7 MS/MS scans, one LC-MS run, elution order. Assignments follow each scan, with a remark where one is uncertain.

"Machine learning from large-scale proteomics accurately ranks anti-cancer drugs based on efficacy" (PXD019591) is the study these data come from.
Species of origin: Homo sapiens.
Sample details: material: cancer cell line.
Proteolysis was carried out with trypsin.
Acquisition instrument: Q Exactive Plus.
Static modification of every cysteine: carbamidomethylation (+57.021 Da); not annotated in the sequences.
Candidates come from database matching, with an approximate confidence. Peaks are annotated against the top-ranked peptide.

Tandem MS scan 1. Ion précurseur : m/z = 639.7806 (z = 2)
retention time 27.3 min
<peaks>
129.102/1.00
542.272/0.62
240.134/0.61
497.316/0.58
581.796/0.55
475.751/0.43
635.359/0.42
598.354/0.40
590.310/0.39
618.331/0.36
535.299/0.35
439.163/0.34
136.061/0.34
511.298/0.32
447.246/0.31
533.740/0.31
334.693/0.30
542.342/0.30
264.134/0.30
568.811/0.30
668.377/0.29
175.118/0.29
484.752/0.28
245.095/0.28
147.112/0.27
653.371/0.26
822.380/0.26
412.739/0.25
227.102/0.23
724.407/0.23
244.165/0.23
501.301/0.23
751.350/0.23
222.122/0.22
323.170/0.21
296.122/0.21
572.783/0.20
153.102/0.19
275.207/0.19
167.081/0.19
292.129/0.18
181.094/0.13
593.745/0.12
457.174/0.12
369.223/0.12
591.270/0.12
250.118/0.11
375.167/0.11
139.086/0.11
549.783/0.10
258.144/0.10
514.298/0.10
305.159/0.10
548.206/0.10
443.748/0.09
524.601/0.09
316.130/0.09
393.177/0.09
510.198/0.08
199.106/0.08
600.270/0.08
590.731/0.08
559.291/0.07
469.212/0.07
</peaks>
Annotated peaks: {"147.112": "y1", "244.165": "y2", "497.316": "y4", "751.350": "y6", "822.380": "y7", "533.740": "y9++", "457.174": "b4", "129.102": "y1-H2O", "653.371": "y6-H3PO4", "724.407": "y7-H3PO4", "484.752": "y9-H3PO4++", "292.129": "b3-H2O", "393.177": "b4-CH4SO", "439.163": "b4-H2O", "510.198": "b5-H2O", "469.212": "b9-H3PO4++", "316.130": "int(PM[Oxidation]A)"}
First choice: [Gln->pyro-Glu]-QTPM[Oxidation]ASS[Phospho]PRPK, very likely, 95%

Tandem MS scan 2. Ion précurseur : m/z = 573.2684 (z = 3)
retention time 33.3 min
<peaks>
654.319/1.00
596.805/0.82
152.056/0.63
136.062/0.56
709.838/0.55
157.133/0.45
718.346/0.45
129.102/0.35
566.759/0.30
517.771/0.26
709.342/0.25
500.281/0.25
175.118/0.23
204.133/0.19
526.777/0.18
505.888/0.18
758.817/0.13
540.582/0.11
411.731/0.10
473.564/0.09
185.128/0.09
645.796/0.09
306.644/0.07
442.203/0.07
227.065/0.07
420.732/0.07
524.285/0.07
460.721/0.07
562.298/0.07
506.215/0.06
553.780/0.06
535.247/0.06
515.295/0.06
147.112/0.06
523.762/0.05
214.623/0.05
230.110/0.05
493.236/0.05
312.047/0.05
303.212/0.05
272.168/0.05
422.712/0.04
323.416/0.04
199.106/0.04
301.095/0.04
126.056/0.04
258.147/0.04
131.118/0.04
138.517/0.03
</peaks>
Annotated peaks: {"175.118": "y1", "500.281": "y4", "460.721": "y7++", "566.759": "y9++", "645.796": "y11++", "185.128": "b2", "411.731": "y7-H3PO4++", "517.771": "y9-H3PO4++", "596.805": "y11-H3PO4++", "654.319": "y12-H3PO4++", "718.346": "y13-H3PO4++", "758.817": "y13-NH3++", "157.133": "a2"}
First choice: ALQDSAPDRPS[Phospho]PVER, near certain, 98%

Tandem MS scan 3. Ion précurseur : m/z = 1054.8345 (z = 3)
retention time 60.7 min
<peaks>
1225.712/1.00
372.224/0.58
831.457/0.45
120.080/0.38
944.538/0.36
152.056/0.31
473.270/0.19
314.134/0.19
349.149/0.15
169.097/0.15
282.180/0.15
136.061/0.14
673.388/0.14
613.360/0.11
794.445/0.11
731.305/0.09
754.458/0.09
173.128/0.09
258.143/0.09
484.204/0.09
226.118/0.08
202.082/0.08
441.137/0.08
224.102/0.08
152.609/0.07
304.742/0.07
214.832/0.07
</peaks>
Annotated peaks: {"372.224": "y3", "473.270": "y4", "673.388": "y6", "831.457": "y8", "944.538": "y9", "1225.712": "y12", "613.360": "y12++", "202.082": "b2", "349.149": "b3", "258.143": "y2-NH3", "169.097": "int(PA)", "226.118": "int(PQ)", "282.180": "int(PAL)", "314.134": "int(PTD)", "120.080": "imm F"}
First choice: NSFSFSDEKLNS[Phospho]PTDSTPALLSATVTPQK, toss-up, 55%; or NSFSFSDEKLNSPTDST[Phospho]PALLSATVTPQK, long shot, 10%; or NSFSFS[Phospho]DEKLNSPTDSTPALLSATVTPQK, long shot, 10%; or NSFS[Phospho]FSDEKLNSPTDSTPALLSATVTPQK, long shot, 5%

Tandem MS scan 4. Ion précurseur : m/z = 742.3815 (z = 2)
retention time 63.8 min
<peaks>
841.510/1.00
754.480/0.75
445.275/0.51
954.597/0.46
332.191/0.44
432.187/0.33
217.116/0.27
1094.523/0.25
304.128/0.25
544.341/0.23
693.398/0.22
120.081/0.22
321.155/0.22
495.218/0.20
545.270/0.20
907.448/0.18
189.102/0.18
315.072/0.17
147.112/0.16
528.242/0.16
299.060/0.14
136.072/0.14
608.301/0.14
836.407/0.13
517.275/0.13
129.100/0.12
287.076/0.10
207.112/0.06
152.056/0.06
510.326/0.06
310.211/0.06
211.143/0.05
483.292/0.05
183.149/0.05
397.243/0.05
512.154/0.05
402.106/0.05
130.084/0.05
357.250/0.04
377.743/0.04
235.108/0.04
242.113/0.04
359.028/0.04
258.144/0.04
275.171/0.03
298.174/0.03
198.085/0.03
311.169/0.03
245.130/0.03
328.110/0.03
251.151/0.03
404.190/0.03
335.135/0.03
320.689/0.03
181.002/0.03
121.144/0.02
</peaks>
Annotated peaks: {"147.112": "y1", "275.171": "y2", "332.191": "y3", "445.275": "y4", "544.341": "y5", "754.480": "y7", "377.743": "y7++", "841.510": "y8", "954.597": "y9", "235.108": "b2", "402.106": "b3", "130.084": "y1-NH3", "258.144": "y2-NH3", "304.128": "b3-H3PO4", "432.187": "b4-H3PO4", "512.154": "b4-H2O", "545.270": "b5-H3PO4", "207.112": "a2", "693.398": "prec-H3PO4++", "183.149": "int(PL-CO)", "211.143": "int(PL)", "287.076": "int(FS[Phospho]-CO)", "298.174": "int(LSP)", "310.211": "int(PLV)", "315.072": "int(FS[Phospho])", "397.243": "int(SPLV)", "120.081": "imm F"}
First choice: SFS[Phospho]QLSPLVLGQK, likely, 65%; or S[Phospho]FSQLSPLVLGQK, long shot, 35%

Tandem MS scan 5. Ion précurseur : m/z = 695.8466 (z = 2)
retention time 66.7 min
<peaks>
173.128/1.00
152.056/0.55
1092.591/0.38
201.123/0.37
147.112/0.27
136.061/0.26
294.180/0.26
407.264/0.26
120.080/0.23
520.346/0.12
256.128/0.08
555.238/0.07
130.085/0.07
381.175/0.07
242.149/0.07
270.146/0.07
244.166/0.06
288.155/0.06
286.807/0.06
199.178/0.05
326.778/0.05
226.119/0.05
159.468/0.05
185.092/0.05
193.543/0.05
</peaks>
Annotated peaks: {"147.112": "y1", "294.180": "y2", "407.264": "y3", "520.346": "y4", "201.123": "b2", "288.155": "b3", "130.085": "y1-NH3", "1092.591": "y10-H3PO4", "270.146": "b3-H2O", "173.128": "a2", "120.080": "imm F"}
First choice: SLSSDS[Phospho]TLLLFK, toss-up, 50%; or SLSS[Phospho]DSTLLLFK, long shot, 25%; or SLSSDST[Phospho]LLLFK, long shot, 15%

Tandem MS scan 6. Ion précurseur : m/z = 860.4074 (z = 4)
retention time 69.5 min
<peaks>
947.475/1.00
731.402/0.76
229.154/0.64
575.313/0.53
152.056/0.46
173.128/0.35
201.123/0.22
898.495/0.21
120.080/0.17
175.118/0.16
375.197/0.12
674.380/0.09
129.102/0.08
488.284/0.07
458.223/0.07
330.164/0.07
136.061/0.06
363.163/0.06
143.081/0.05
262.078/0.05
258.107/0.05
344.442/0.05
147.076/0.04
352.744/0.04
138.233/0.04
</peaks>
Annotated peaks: {"175.118": "y1", "375.197": "y3", "488.284": "y4", "575.313": "y5", "674.380": "y6", "731.402": "y7", "947.475": "y9", "201.123": "b2", "330.164": "b3", "458.223": "b4", "173.128": "a2", "258.107": "int(EQ)"}
First choice: SLEQYDQVLDGAHGAS[Phospho]LTDLANLSEGVSLAER, toss-up, 50%; or SLEQYDQVLDGAHGASLT[Phospho]DLANLSEGVSLAER, long shot, 20%; or SLEQY[Phospho]DQVLDGAHGASLTDLANLSEGVSLAER, long shot, 20%

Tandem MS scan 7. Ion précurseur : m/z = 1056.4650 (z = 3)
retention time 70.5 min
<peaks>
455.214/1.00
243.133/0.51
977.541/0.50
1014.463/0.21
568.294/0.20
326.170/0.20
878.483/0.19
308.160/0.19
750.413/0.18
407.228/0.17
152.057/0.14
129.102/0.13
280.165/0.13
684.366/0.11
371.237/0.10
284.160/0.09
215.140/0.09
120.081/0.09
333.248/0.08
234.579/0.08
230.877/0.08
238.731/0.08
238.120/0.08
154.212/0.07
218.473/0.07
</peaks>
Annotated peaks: {"407.228": "y3", "750.413": "y6", "977.541": "y8", "326.170": "b3", "455.214": "b4", "568.294": "b5", "129.102": "y1-H2O", "308.160": "b3-H2O", "215.140": "int(TL)", "243.133": "int(LE)", "120.081": "imm F"}
First choice: [Gln->pyro-Glu]-QTLELCTFEEGS[Phospho]QMDNMLVQTNKPYK, likely, 65%; or [Gln->pyro-Glu]-QTLELCT[Phospho]FEEGSQMDNMLVQTNKPYK, long shot, 25%